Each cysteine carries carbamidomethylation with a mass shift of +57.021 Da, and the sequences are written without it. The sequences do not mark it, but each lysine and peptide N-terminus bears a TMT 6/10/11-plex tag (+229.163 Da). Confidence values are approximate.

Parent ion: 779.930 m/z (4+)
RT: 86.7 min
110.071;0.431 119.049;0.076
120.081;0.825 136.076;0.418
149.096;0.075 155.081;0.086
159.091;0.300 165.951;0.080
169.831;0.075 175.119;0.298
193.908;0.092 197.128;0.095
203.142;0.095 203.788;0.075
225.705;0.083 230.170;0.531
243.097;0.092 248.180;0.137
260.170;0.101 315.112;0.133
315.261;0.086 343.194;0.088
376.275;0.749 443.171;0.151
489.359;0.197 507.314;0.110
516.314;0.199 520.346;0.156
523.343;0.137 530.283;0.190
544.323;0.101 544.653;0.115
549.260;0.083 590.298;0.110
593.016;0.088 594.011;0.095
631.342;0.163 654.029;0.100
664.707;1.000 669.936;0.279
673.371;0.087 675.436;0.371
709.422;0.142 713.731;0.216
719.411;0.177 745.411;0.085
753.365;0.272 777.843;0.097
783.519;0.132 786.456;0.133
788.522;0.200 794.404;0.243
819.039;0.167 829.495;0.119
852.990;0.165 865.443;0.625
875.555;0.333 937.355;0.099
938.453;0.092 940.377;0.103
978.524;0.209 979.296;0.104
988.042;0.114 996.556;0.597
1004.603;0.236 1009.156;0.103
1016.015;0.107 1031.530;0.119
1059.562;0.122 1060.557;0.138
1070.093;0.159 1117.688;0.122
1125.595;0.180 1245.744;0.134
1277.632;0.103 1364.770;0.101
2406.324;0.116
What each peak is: immonium F = 120.081 | immonium Y = 136.076 | immonium W = 159.091 | y(1) = 175.119 | intact tag = 230.170 | y(4) = 516.314 | b(7)++ = 530.283 | b(10)+++ = 544.323 | b(10)+++ isotope = 544.653 | y(5) = 631.342 | b(13)+++ = 664.707 | b(14)+++ = 713.731 | y(6) = 794.404 | y(7) = 865.443 | y(8) = 978.524 | b(13)-NH3++ = 988.042 | b(13)++ = 996.556 | b(7) = 1059.562 | b(7) isotope = 1060.557 | b(14)++ = 1070.093 | y(9) = 1125.595
Best candidate: RPWFAGDKITFVDFIAYDVLER, probable
Mods: only the fixed ones; Formula: C143[13C]8H224N32[15N]2O37; Calculated monoisotopic mass: 3115.6901 Da; Cleavages seen: 9 of 21; Protein match: Glutathione S-transferase Mu 7 (Gstm7, Q80W21); Residues: 145-166; Organism: Mus musculus; Neutral mass: 3115.691 Da

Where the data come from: Species sampled: Mus musculus. Sample details: strain: C57BL/6N; sex: male and female mixed in TMT set. Protein cleavage by trypsin. Recorded with HCD fragmentation (instrument: Orbitrap Exploris 240).